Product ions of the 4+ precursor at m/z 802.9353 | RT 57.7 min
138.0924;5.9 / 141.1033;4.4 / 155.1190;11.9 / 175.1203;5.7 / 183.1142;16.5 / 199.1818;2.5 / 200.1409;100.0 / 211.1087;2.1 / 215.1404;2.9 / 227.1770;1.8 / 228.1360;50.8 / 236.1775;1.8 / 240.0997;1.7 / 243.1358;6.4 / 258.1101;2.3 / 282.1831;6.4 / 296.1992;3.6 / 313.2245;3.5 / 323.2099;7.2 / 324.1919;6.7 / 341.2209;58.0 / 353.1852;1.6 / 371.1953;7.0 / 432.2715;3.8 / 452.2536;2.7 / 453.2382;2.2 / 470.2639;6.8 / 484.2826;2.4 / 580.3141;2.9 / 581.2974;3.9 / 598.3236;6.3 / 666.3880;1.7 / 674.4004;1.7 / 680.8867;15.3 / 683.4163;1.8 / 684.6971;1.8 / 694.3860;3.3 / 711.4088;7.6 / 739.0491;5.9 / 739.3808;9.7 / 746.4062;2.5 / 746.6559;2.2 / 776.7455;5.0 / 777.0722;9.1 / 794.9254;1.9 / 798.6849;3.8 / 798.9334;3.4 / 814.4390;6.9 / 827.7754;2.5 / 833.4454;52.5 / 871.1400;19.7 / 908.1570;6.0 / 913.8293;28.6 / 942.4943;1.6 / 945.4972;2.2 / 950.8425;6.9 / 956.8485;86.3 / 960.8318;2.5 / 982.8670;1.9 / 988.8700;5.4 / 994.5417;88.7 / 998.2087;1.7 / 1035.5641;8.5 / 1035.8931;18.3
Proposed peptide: NLIEQIGLLYQEYRDKSTLQEIETRR [99%]
Modified residues: none
Monoisotopic mass: 3207.6888 Da
Error: +7.3 ppm
Backbone bonds with an ion: 13 of 25
From protein: Ephexin-1 (NGEF, Q8N5V2)
Protein positions: 170-195
Species: Homo sapiens
Assignments: y1 at 175.1203, y3 at 432.2715, y5 at 674.4004, y11²⁺ at 680.8867, y16³⁺ at 684.6971, y17³⁺ at 739.0491, y18³⁺ at 776.7455, y19³⁺ at 814.4390, y20³⁺ at 833.4454, y21³⁺ at 871.1400, y22³⁺ at 913.8293, y23³⁺ at 956.8485, y24³⁺ at 994.5417, b2 at 228.1360, b3 at 341.2209, b4 at 470.2639, b5 at 598.3236, b6 at 711.4088, b2-NH3 at 211.1087, b3-H2O at 323.2099, b3-NH3 at 324.1919, b4-H2O at 452.2536, b4-NH3 at 453.2382, b5-H2O at 580.3141, b5-NH3 at 581.2974, b6-NH3 at 694.3860, a2 at 200.1409, a3 at 313.2245, a6 at 683.4163, parent-NH3⁴⁺ at 798.6849, internal LI-CO at 199.1818, internal TL at 215.1404, internal LI at 227.1770, internal EQ-H2O at 240.0997, internal IE at 243.1358, internal EQ at 258.1101, internal IEQ-H2O at 353.1852, internal IEQ at 371.1953, internal LIEQ at 484.2826, y17³⁺ 13C at 739.3808, parent-NH3⁴⁺ 13C at 798.9334

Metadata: Species of origin: Homo sapiens. Protease for the digest: trypsin. Fragmentation type: HCD.